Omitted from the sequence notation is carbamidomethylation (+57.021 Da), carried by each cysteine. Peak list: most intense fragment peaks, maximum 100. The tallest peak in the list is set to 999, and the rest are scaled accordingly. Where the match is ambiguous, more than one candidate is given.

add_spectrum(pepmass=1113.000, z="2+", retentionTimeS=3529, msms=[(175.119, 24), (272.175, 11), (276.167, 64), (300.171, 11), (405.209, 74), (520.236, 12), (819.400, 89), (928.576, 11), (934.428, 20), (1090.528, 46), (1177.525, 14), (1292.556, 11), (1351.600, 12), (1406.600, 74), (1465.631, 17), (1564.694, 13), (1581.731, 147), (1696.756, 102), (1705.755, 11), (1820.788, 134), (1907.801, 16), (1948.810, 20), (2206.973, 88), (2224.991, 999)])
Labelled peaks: 175.12 -> y1 +R, 276.17 -> y2 +T, 405.21 -> y3 +E, 520.24 -> y4 +D, 819.40 -> y6 +WI, 934.43 -> y7 +D, 1090.53 -> y8 +R, 1581.73 -> y12, 1696.76 -> y13 +D, 300.17 -> b2 +LW, 1406.60 -> b11, 1705.76 -> b13 +WI, 1820.79 -> b14 +D, 1351.60 -> y10-NH3, 1465.63 -> y11-NH3, 1564.69 -> y12-NH3, 1907.80 -> y15-H2O, 272.18 -> a2, 2224.99 -> precursor
Peptide: LWNDDVNYDRDWIDETR
Probability correct: 99%
Lower-ranked matches: none close
Intensity explained: 93%
Cleavages seen: 10 of 16
Protein: FprA family A-type flavoprotein (FUT82_13570, A0A0B7GWN0)
Residues: 179-195
Measured neutral mass: 2223.985 Da
Residues the ladder does not order: L1-W2, N3-D4, V6-D9, W12-I13

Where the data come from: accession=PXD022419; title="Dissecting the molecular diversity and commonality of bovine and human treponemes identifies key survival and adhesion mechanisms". Digestion: trypsin. Acquisition was done on Q Exactive.